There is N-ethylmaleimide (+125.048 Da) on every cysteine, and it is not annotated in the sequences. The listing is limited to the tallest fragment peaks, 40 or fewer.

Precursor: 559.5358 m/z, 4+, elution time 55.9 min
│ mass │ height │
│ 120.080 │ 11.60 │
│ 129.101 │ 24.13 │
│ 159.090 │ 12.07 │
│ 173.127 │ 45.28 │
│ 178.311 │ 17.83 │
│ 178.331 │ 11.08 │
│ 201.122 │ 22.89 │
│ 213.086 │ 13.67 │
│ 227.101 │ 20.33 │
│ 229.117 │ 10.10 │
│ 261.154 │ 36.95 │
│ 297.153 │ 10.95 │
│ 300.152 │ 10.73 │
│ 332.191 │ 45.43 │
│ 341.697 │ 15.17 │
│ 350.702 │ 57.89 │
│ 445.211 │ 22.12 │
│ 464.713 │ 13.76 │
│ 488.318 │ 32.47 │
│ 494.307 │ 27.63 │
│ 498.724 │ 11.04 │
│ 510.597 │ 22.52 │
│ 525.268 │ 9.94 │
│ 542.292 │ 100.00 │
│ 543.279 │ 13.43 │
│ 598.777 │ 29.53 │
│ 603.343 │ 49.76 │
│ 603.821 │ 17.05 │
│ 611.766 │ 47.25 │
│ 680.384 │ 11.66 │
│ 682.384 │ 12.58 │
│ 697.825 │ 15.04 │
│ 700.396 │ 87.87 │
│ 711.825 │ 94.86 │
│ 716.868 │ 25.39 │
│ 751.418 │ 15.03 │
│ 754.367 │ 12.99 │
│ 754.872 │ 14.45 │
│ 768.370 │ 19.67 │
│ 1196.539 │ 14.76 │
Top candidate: TVYAHQIMHDPEIPDTIVR
Conf.: 0.90
Mass error: -0.6 ppm
Intensity explained: 48%
Backbone bonds with an ion: 6 of 18
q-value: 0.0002
Stretches of unproven order: T1-V2, Y3-D10, P11-E12, T16-R19
Matched peaks: b12++ (711.825), y6 (700.396), y6++ (350.702), y5 (603.343), a2 (173.127), y4 (488.318), b10++ (598.777), b2 (201.122), int. PE (227.101), b13++ (768.370), y6-H2O++ (341.697), b10 (1196.539), int. DP (213.086), y6-H2O (682.384)

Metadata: Species listed for the study: Yarrowia lipolytica and Rhodotorula toruloides. Experimental condition: strain: IFO0880; material: cells; method: label-free data-dependent acquisition, Orbitrap Fusion Lumos. Digestion was done with trypsin. Precursors were fragmented using HCD.